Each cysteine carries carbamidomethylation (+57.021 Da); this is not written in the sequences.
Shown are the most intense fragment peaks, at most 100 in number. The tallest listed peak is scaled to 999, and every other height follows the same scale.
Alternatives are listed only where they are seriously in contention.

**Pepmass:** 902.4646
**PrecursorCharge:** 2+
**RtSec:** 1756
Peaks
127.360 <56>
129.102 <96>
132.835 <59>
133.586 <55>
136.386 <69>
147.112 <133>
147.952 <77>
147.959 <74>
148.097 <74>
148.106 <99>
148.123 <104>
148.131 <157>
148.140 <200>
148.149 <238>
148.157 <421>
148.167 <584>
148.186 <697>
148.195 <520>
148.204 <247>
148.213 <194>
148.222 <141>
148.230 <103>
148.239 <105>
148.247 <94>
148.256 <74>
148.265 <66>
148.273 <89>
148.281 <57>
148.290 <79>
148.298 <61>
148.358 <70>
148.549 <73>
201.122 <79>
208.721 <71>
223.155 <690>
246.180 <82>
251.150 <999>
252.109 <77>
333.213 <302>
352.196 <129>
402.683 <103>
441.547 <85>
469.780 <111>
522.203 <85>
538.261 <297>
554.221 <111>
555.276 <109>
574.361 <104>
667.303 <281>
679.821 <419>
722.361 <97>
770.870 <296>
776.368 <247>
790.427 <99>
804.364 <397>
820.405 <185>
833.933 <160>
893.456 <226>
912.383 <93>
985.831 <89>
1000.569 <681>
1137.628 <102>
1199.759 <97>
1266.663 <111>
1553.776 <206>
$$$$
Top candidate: HLTADEHPLSEQISVK
Confidence in the match: confident
Matched intensity: 52% | Neutral mass: 1802.915 Da
Annotated peaks: 147.112 is y(1), 246.180 is y(2), 333.213 is y(3), 574.361 is y(5), 790.427 is y(7), 1000.569 is y(9), 1137.628 is y(10), 1266.663 is y(11), 1553.776 is y(14), 833.933 is y(15)^2+, 251.150 is b(2), 352.196 is b(3), 538.261 is b(5), 667.303 is b(6), 804.364 is b(7), 679.821 is b(12)^2+, 129.102 is y(1)-H2O, 770.870 is b(14)-H2O^2+, 820.405 is b(15)-H2O^2+, 223.155 is a(2), 776.368 is a(7), 893.456 is prec-H2O^2+, 201.122 is internal-LS, 555.276 is internal-PLSEQ

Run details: The protease here was trypsin. Tandem mass spectra were obtained on Orbitrap Fusion.